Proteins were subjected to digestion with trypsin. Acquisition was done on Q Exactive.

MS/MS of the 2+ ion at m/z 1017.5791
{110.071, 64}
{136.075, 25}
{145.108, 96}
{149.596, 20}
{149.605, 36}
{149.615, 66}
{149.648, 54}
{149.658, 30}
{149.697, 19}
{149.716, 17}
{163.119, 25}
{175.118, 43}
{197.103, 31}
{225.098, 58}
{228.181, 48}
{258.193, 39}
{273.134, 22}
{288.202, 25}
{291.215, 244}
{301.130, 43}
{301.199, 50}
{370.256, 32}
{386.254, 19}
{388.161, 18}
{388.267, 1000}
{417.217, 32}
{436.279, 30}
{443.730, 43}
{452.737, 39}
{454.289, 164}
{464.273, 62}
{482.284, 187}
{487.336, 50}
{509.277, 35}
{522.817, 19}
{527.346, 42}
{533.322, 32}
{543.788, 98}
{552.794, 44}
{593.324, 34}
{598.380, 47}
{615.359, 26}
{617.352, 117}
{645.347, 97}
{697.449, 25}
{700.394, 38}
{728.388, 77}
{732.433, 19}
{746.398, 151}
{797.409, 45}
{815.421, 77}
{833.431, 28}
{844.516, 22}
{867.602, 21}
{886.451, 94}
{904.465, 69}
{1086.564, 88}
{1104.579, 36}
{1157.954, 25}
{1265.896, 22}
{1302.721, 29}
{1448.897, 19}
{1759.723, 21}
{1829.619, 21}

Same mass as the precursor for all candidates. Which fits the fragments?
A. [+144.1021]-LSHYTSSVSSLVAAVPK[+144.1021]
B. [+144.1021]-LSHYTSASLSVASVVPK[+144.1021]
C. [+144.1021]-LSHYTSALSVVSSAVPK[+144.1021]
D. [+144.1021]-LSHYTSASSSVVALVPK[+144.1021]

C
Series b and y, matched ions: 8 for A, 11 for B, 14 for C and 9 for D.

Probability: 99%
What each peak is: 110.071 = Imm-H | 136.075 = Imm-Y | 145.108 = tag ion | 197.103 = internal-SH-CO | 225.098 = internal-SH | 258.193 = b1 | 273.134 = internal-HY-CO | 291.215 = y1 | 301.130 = internal-HY | 370.256 = y2-H2O | 388.161 = internal-SHY | 388.267 = y2 | 454.289 = a3 | 464.273 = b3-H2O | 482.284 = b3 | 487.336 = y3 | 509.277 = b8++ | 543.788 = b9-H2O++ | 552.794 = b9++ | 593.324 = b10-H2O++ | 617.352 = a4 | 645.347 = b4 | 728.388 = b5-H2O | 732.433 = y6 | 746.398 = b5 | 815.421 = b6-H2O | 833.431 = b6 | 886.451 = b7-H2O | 904.465 = b7 | 1086.564 = b9-H2O | 1104.579 = b9 | 1302.721 = b11